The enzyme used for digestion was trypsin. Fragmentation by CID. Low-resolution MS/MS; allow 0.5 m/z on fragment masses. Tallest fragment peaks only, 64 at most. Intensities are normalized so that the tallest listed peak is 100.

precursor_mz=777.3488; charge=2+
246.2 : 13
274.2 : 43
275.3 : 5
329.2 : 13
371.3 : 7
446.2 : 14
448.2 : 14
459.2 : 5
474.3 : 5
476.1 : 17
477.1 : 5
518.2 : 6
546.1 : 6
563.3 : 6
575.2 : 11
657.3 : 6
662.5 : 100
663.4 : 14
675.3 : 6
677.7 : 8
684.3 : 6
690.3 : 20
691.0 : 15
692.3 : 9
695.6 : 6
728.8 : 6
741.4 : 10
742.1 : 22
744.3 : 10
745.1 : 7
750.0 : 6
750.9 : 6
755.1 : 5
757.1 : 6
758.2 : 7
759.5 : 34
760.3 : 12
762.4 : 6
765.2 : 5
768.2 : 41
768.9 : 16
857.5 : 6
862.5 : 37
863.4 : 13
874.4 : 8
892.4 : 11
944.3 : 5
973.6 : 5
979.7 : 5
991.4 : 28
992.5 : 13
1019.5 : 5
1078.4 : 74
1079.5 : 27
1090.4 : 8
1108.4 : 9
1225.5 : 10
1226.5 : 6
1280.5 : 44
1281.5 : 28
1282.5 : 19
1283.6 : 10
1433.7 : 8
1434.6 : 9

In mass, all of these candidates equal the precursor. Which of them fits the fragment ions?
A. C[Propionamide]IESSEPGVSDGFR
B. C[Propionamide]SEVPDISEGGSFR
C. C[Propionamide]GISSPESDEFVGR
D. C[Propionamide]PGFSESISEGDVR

Option: D; peptide: C[Propionamide]PGFSESISEGDVR. b and y ions matched: 3 for A, 1 for B, 3 for C and 18 for D.

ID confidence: fairly confident
Fragment assignments: 274.2 is y2; 329.2 is b3; 371.3 is y3-H2O; 446.2 is y4; 448.2 is a4; 459.2 is b4-NH3; 476.1 is b4; 477.1 is b4 isotope; 563.3 is b5; 575.2 is y5; 662.5 is y6; 663.4 is y6 isotope; 690.3 is y13++; 692.3 is b6; 758.2 is y7-NH3; 768.2 is p-H2O++; 862.5 is y8; 863.4 is y8 isotope; 874.4 is b8-H2O; 892.4 is b8; 973.6 is y9-H2O; 991.4 is y9; 992.5 is y9 isotope; 1078.4 is y10; 1079.5 is y10 isotope; 1090.4 is b10-H2O; 1108.4 is b10; 1225.5 is y11; 1226.5 is y11 isotope; 1280.5 is b12; 1281.5 is b12 isotope